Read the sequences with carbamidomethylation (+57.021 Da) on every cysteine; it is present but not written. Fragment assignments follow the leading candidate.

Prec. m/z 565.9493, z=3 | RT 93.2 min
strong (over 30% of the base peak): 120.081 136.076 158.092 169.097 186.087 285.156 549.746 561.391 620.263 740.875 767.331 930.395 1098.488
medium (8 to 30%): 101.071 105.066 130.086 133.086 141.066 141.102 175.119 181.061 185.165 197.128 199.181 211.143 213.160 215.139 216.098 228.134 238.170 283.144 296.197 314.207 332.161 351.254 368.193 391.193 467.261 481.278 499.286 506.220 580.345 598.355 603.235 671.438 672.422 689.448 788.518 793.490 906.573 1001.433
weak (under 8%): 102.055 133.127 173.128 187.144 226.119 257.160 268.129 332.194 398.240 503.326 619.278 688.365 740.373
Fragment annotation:
y1 +R 175.119
y3 +SQ(deam) 391.193
y4 +D 506.220
y5 +N 620.263
y6 +F 767.331
y7 +Y 930.395
y8 +A 1001.433
y9 +P 1098.488
y9²⁺ 549.746
b2 +NA 186.087
b3 +V 285.156
b4 +I 398.240
b5 +T 499.286
b6 +V 598.355
y5-NH3 603.235
b3-NH3 268.129
b5-H2O 481.278
b6-H2O 580.345
a2 158.092
a3 257.160
PA-CO internal 141.102
PA internal 169.097
VI-CO internal 185.165
IT-CO internal 187.144
VP internal 197.128
VI internal 213.160
IT internal 215.139
VIT-H2O internal 296.197
VIT internal 314.207
PAY internal 332.161
Imm-F 120.081
Imm-Y 136.076
Possible sequences:
  NAVITVPAYFNDSQ(deam)R - almost certain, 99%
Mods: deamidation on Q14
Molecular formula: C75H114N20O25
Calculated monoisotopic mass: 1694.8264 Da
Precursor mass error: -0.2 ppm
Intensity explained: 67%
Backbone bonds with an ion: 12 of 14
Precursor neutral mass: 1694.826 Da
Residues the ladder does not order: N1-A2, S13-Q14

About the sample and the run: Taxonomy: Homo sapiens. Conditions of this sample: strain: Kit225; material: T-cells; silac mix: unstimulated (light), IL-2 5 min (medium), IL-15 5 min (heavy); method: triple SILAC, Q Exactive; extract: phosphotyrosine immunoprecipitation. MS2 fragmentation method: HCD.